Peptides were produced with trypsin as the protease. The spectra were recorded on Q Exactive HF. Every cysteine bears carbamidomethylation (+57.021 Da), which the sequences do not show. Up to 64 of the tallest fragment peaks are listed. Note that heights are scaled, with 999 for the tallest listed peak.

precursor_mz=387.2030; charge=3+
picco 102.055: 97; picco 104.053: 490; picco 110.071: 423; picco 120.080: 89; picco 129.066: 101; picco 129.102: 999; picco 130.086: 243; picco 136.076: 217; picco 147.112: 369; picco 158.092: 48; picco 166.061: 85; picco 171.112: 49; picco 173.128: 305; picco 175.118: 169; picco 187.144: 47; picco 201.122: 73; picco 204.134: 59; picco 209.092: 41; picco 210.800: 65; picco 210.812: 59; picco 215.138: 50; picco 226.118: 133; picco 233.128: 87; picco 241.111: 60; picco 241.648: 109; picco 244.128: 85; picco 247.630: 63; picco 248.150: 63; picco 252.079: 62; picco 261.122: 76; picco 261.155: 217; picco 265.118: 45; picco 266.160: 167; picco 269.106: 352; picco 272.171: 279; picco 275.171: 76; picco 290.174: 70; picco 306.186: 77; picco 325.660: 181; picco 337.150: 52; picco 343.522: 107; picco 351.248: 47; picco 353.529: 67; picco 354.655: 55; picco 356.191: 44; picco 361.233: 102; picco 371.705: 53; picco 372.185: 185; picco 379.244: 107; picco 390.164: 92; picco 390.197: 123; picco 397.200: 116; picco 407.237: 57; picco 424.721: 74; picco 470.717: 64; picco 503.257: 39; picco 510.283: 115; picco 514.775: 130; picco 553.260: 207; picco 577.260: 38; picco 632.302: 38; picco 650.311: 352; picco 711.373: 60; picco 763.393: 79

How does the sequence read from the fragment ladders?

Charge 3+ and m/z 387.2030 put the neutral mass of the precursor at 1158.587 Da.

We read the y series from the C-terminus, starting from water plus a proton (19.018):
y1 147.112: +128.094 = K
y2 261.155: +114.043 = N
y3 390.197: +129.042 = E
y4 553.260: +163.063 = Y
y5 650.311: +97.051 = P
y6 763.393: +113.082 = L/I
Interval from the last y ion to the full peptide (MH+): 396.20 = an unassigned stretch

b series, N-terminal end first, starting from the mass of a proton (1.007):
b2 269.106: +268.099 = a gap, perhaps H + M
b3 397.200: +128.094 = K
b4 510.283: +113.083 = L/I

These singly charged ions give only part of the sequence: {268.099}KLPYENK. Mass does not tell L from I, so L stands for either.

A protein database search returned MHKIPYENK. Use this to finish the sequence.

MH weighs 268.099, for the gap of 268.099.
Total: 1158.586 Da calculated, 1158.587 Da from the precursor.

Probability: 99%
Ion assignments: y_1-H2O 129.102; Imm-M 104.053; Imm-H 110.071; y_1 147.112; b_2 269.106; y_5 650.311; y_1-NH3 130.086; Imm-Y 136.076; y_2 261.155; y_4 553.260; y_3-H2O 372.185; y_5 2+ 325.660; internal HK 266.160; y_8 2+ 514.775; y_3 390.197; b_3 397.200; b_4 510.283; internal HKI 379.244; y_8 3+ 343.522; Imm-E 102.055; internal PYE 390.164; internal PY-CO 233.128; y_2-NH3 244.128; y_6 763.393; internal PY 261.122; a_2 241.111; y_5-H2O 632.302